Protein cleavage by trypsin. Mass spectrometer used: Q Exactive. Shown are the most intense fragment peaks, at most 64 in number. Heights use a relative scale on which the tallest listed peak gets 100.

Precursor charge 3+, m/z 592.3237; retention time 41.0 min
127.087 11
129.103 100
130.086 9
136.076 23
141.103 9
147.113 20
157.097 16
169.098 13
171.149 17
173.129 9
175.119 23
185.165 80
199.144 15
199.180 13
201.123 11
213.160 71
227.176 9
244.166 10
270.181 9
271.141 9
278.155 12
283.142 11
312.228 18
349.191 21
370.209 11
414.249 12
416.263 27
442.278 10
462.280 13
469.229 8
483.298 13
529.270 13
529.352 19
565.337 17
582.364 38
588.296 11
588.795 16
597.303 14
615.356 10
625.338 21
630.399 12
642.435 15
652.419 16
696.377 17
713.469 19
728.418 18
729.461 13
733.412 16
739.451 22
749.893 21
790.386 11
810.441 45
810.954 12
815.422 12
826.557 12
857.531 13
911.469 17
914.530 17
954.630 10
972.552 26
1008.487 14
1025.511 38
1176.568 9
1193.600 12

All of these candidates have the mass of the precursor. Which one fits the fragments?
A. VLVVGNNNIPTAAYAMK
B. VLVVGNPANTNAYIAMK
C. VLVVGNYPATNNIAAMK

The peptide is VLVVGNPANTNAYIAMK (B). Count of matched b and y ions: 9 for A, 13 for B and 8 for C.

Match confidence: 99%
Assigned peaks:
ion	m/z
y1	147.11
y2	278.16
y3	349.19
y4	462.28
y5	625.34
y6	696.38
y8	911.47
y9	1025.51
y11	1193.60
y11^2	597.30
b2	213.16
b3	312.23
b6	582.36
y1-H2O	129.10
y1-NH3	130.09
y9-NH3	1008.49
y11-NH3	1176.57
y11-H2O^2	588.30
y11-NH3^2	588.80
b6-NH3	565.34
a2	185.17
int(PA-CO)	141.10
int(VG)	157.10
int(PA)	169.10
int(VV-CO)	171.15
int(VV)	199.14
int(VGN)	271.14
int(NPA)	283.14
int(VVGN)	370.21
immonium Y	136.08